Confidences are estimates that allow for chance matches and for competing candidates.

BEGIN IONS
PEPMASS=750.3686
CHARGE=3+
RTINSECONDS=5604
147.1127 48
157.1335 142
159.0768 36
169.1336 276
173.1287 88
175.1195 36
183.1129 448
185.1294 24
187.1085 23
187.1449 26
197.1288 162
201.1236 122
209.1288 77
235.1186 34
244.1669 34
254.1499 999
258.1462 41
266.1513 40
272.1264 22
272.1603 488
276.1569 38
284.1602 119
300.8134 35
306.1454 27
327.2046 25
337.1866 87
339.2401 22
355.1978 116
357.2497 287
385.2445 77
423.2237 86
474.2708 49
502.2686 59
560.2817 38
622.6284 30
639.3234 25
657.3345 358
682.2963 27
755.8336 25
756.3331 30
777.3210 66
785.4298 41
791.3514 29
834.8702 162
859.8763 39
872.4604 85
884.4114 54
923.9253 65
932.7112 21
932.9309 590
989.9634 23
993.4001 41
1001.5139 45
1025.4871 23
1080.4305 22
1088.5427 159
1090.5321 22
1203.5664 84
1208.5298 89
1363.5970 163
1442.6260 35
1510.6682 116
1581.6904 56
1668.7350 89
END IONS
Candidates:
  LSAIPVSAFC(cam)DSESKPHFEK: 0.99
Modifications: carbamidomethylation on C10
Matched intensity: 88%
Backbone bonds with an ion: 18 of 19
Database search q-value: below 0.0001
Neutral mass: 2248.084 Da
Residues the ladder does not order: L1-S2
What each peak is:
ion	m/z
b3-H2O	254.1499
y16++	932.9309
b3	272.1603
b2-H2O	183.1129
y5	657.3345
a4	357.2497
int(PV-CO)	169.1336
y11	1363.5970
y14++	834.8702
int(PV)	197.1288
y9	1088.5427
int(AI-CO)	157.1335
b2	201.1236
int(PVS)	284.1602
int(PVSA)	355.1978
y12	1510.6682
y14	1668.7350
a2	173.1287
y3	423.2237
y7	872.4604
y10	1203.5664
b4	385.2445
y16-H2O++	923.9253
int(PVSAF)	502.2686
y13	1581.6904
y15++	884.4114
y1	147.1127
y8	1001.5139
y6	785.4298
y2-H2O	258.1462
int(PVS-H2O)	266.1513
y4	560.2817
y2	276.1569
int(SA)	159.0768
int(PH)	235.1186
a3	244.1669
y12++ isotope	756.3331
y13++	791.3514
int(SAF)	306.1454
y11++	682.2963
y5-H2O	639.3234
y12++	755.8336
int(AI)	185.1294
int(VS)	187.1085

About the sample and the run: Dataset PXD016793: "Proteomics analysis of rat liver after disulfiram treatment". Origin (species): Rattus norvegicus. Sample conditions: strain: Sprague-Dawley; material: liver; treatment: none (standard diet alone); dose: 0 mg/kg body weight; medium: standard diet; time: 12 weeks. Digestion was done with trypsin. Spectra were recorded on Q Exactive using HCD fragmentation.